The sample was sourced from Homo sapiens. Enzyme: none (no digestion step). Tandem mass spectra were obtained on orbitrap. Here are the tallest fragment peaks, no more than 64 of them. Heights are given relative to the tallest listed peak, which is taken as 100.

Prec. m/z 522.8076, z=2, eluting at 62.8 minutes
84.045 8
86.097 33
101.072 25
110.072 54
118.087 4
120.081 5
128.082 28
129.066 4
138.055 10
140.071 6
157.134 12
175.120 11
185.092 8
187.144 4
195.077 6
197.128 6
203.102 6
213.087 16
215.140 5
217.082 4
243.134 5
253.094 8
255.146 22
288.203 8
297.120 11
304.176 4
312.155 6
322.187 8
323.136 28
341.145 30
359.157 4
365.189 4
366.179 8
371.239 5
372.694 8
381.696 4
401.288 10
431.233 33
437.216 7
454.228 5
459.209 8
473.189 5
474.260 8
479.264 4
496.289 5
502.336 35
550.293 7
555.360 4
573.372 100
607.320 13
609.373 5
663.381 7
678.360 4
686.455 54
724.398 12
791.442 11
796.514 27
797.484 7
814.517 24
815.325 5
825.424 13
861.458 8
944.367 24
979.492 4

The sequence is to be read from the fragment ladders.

The precursor appears at m/z 522.8076 with charge 2+; its neutral mass is 1043.601 Da.

From the C-terminus, the y series, with water plus one proton (19.018) as its origin:
y1 175.120: +156.102 = R
y2 288.203: +113.083 = L/I
y3 401.288: +113.085 = L/I
y4 502.336: +101.048 = T
y5 573.372: +71.036 = A
y6 686.455: +113.083 = L/I
y7 814.517: +128.062 = Q
Delta mass, final y ion to intact peptide (MH+): 230.09 = a gap that fits E + T, or M + V (order open)

Putting the steps together: [230.09 Da]QLATLLR. This is not a full sequence. Each L may be isoleucine.

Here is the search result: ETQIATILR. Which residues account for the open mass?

230.09 Da is ET, whose residues add up to 230.090.
Calculated mass 1043.598 Da; observed 1043.601 Da.

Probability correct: 99%
Peak annotations: 175.120 [y1] | 288.203 [y2] | 401.288 [y3] | 502.336 [y4] | 573.372 [y5] | 686.455 [y6] | 814.517 [y7] | 359.157 [b3] | 555.360 [y5-H2O] | 797.484 [y7-NH3] | 213.087 [b2-H2O] | 341.145 [b3-H2O] | 454.228 [b4-H2O] | 203.102 [a2] | 187.144 [TI-CO internal] | 197.128 [TI-H2O internal] | 215.140 [TI internal] | 84.045 [imm E-H2O] | 86.097 [imm L/I] | 101.072 [imm Q]